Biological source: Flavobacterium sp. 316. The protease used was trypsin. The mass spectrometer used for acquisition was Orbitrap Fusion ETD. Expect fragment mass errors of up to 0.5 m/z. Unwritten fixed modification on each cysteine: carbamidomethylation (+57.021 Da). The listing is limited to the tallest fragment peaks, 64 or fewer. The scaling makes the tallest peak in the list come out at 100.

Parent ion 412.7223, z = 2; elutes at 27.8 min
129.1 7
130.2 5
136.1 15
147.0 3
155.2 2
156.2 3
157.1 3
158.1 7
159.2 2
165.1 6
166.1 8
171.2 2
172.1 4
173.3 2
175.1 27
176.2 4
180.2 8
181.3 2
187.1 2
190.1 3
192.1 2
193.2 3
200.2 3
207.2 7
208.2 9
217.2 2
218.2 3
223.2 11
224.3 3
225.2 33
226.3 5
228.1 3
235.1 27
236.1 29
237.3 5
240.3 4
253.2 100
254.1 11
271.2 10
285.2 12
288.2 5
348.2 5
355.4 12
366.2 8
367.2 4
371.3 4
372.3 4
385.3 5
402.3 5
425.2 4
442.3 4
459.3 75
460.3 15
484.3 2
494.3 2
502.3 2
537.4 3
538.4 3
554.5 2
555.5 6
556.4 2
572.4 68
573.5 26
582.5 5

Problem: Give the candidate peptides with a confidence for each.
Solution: {"DHLGNIR": 0.99}

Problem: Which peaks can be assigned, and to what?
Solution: y1-H2O (157.1) | y1-NH3 (158.1) | y1 (175.1) | a2 (225.2) | b2-H2O (235.1) | b2-NH3 (236.1) | b2 (253.2) | y2-NH3 (271.2) | y2 (288.2) | b3-H2O (348.2) | y6²⁺ (355.4) | b3 (366.2) | y3-NH3 (385.3) | y3 (402.3) | y4-NH3 (442.3) | y4 (459.3) | y4 M+1 (460.3) | y5 (572.4) | y5 M+1 (573.5)

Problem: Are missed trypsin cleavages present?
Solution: It has none.

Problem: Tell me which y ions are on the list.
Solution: y1, y2, y3, y4, y5 and y6.

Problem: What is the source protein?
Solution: RHS repeat-associated core domain-containing protein (SAMN02927916_1271, A0ABY0LJS8, Flavobacterium anhuiense), residues 878 to 884; the same sequence is also encoded elsewhere (other genes: 3).

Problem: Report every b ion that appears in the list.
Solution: b2 and b3.